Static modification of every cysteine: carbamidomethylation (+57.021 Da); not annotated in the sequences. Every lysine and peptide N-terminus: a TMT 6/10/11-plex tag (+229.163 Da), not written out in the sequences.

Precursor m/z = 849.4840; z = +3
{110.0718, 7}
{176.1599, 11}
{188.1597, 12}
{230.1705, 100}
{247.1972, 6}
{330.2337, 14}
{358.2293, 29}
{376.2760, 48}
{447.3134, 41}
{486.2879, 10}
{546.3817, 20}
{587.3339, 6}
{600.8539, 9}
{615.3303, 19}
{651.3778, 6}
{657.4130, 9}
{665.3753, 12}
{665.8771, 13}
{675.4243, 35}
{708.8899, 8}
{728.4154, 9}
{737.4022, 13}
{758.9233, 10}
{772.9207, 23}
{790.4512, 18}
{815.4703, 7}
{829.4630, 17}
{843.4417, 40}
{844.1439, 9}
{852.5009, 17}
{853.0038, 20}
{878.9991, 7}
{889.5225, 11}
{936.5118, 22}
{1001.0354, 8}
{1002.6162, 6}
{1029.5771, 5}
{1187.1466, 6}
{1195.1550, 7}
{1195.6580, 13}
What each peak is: 376.2760 is y1 +K, 447.3134 is y2 +A, 546.3817 is y3 +V, 675.4243 is y4 +E, 790.4512 is y5 +D, 889.5225 is y6 +V, 852.5009 is y12++, 358.2293 is b1 +Q, 486.2879 is b2 +Q, 615.3303 is b3 +E, 728.4154 is b4 +L, 843.4417 is b5 +D, 600.8539 is b6++ +K, 665.3753 is b7++ +E, 708.8899 is b8++ +S, 737.4022 is b9++ +G, 772.9207 is b10++ +A, 829.4630 is b11++ +L, 878.9991 is b12++ +V, 936.5118 is b13++ +D, 1001.0354 is b14++ +E, 657.4130 is y4-H2O, 330.2337 is a1, 587.3339 is a3, 230.1705 is tag ion, 665.8771 is b7++ isotope, 853.0038 is y12++ isotope
Assignment: QQELDKESGALVDEVAK [secure]
Chemical formula: C102[13C]12H191N24[15N]3O37
Calculated monoisotopic mass: 2545.4208 Da
Share of listed intensity explained: 85%
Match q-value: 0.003
Protein match: Methionine aminopeptidase 2 (Metap2, O08663)
Precursor neutral mass: 2545.430 Da
Termini: one end was not made by the enzyme
Stretches of unproven order: none

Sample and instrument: This sample is of Mus musculus origin. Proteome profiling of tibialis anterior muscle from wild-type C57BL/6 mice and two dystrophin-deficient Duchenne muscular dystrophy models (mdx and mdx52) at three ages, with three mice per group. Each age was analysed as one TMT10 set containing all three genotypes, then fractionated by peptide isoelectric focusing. Sample conditions: strain: C57BL/6 background; material: tibialis anterior muscle; health: mixed: healthy and Duchenne muscular dystrophy models; time: 80 weeks of age; multiplexed genotypes: wild type, mdx, mdx52 (3 mice each); fraction: IEF fraction 31. Digestion: trypsin. Spectra were acquired by HCD fragmentation; the instrument was Q Exactive.